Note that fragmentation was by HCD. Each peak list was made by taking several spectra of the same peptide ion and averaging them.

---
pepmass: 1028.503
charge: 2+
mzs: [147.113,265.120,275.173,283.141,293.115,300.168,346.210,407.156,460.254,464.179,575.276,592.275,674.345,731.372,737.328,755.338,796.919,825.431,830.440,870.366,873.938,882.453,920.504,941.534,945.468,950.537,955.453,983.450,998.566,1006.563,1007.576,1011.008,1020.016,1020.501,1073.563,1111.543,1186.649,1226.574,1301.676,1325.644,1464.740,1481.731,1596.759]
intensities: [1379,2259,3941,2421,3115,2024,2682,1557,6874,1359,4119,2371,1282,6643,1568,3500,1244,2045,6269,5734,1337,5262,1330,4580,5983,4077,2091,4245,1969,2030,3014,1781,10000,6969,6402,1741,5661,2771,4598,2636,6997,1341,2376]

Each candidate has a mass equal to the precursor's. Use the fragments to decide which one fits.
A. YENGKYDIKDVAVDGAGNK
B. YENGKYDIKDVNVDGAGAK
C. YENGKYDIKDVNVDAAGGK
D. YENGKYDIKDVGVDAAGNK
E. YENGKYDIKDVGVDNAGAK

Chosen: E (YENGKYDIKDVGVDNAGAK). Matched b and y fragment ions: 22 for A, 24 for B, 22 for C, 27 for D and 29 for E.

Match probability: 0.99
Ion assignments: 147.113: y1, 265.120: a2, 275.173: y3, 293.115: b2, 300.168: NGK internal, 346.210: y4, 407.156: b3, 460.254: y5, 464.179: b4, 575.276: y6, 592.275: b5, 674.345: y7, 731.372: y8, 737.328: b6-H2O, 755.338: b6, 796.919: y15^2, 825.431: y16^2, 830.440: y9, 870.366: b7, 873.938: y17-NH3^2, 882.453: y17^2, 945.468: y10, 955.453: b18^2, 983.450: b8, 1073.563: y11, 1111.543: b9, 1186.649: y12, 1226.574: b10, 1301.676: y13, 1325.644: b11, 1464.740: y14, 1481.731: b13, 1596.759: b14